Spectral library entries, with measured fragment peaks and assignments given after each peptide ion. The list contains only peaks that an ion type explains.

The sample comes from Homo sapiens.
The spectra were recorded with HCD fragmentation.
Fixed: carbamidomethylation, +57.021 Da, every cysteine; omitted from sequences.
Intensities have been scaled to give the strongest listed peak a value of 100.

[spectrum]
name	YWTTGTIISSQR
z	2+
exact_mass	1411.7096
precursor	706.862
m/z (Th)                relative abundance (%)  annotation
101.0716                8                       immonium Q
136.0758                54                      immonium Y
159.0916                23                      immonium W
175.1198                18                      y1
322.1549                52                      a2
350.1490                29                      b2
390.2092                7                       y3
477.2404                20                      y4
590.3257                26                      y5
703.4103                14                      y6
804.4554                14                      y7
861.4799                37                      y8
962.5254                43                      y9
1045.5564               9                       y10-H2O
1063.5724               100                     y10
Match confidence: near certain

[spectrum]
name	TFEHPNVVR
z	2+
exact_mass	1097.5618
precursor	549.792
m/z (Th)                relative abundance (%)  annotation
110.0723                23                      immonium H
120.0820                4                       immonium F
175.1200                12                      y1
212.1039                3                       PN internal
221.1295                34                      a2
249.0986                6                       EH-H2O internal
249.1245                12                      b2
267.1104                11                      EH internal
311.1723                4                       PNV internal
361.2109                20                      y6^2
378.1678                4                       b3
416.7266                7                       y7-H2O^2
425.7336                8                       y7^2
487.2338                9                       a4
487.3020                5                       y4
499.2663                7                       y8^2
515.2282                10                      b4
540.7835                3                       precursor-H2O^2
584.3549                100                     y5
721.4144                26                      y6
832.4466                4                       y7-H2O
850.4557                25                      y7
Match confidence: near certain

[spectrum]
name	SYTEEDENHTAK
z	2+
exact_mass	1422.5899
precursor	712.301
m/z (Th)                relative abundance (%)  annotation
110.0712                3                       immonium H
129.1024                3                       y1-H2O
130.0864                3                       y1-NH3
136.0759                12                      immonium Y
147.1131                6                       y1
203.1029                12                      TE-CO internal
213.0871                4                       TE-H2O internal
218.1501                5                       y2
223.1079                100                     a2
231.0977                11                      TE internal
237.1236                3                       YT-CO internal
239.1139                3                       HT internal
251.1028                24                      b2
265.1185                2                       YT internal
319.1978                7                       y3
334.1400                9                       b3-H2O
352.1504                7                       b3
438.2459                5                       y4-H2O
456.2563                8                       y4
527.7258                3                       y9-H2O^2
570.2996                7                       y5
587.2551                3                       y10^2
699.3423                7                       y6
796.3593                3                       y7-H2O
814.3698                12                      y7
925.4012                6                       y8-H2O
943.4116                15                      y8
1054.4434               5                       y9-H2O
1072.4545               12                      y9
1155.4921               4                       y10-H2O
1156.4844               5                       y10-NH3
1173.5018               19                      y10
Match confidence: near certain